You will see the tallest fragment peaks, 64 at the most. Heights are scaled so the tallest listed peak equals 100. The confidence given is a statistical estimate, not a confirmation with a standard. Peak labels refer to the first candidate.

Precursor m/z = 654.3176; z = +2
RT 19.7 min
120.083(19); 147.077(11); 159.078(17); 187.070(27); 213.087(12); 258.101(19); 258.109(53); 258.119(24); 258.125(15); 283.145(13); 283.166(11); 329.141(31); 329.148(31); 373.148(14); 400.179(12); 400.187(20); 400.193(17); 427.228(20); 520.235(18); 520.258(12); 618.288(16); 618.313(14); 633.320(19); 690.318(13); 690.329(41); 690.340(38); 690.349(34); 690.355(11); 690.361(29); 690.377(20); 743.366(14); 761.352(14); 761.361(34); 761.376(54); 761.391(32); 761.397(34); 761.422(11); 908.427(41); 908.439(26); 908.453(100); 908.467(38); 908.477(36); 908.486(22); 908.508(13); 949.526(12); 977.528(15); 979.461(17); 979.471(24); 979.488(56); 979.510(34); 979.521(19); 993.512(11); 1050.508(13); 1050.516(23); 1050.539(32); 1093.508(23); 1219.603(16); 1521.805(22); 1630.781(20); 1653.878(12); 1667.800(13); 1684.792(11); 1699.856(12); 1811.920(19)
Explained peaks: 520.235 is y4, 633.320 is y5 +L, 690.340 is y6 +G, 761.376 is y7 +A, 908.453 is y8 +F, 979.488 is y9 +A, 1050.516 is y10 +A, 187.070 is b2 +DA, 258.109 is b3 +A, 329.148 is b4 +A, 400.179 is b5 +A, 618.288 is b7 +FA, 743.366 is y7-H2O, 159.078 is a2, 120.083 is imm(F)
Match: DAAAAFAGLSREE
Conf.: very strong
Chemical formula: C55H86N16O21; Explained intensity: 33%; Cleavages seen: 8 of 12; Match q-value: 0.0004; Organism: Homo sapiens; Measured neutral mass: 1306.621 Da; Stretches of unproven order: D1-A2, S10-E13

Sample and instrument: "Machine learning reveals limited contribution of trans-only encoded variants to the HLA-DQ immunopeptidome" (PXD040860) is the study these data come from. organism=Homo sapiens. No digest: the peptides were measured without adding a protease. Instrument used: TripleTOF 5600.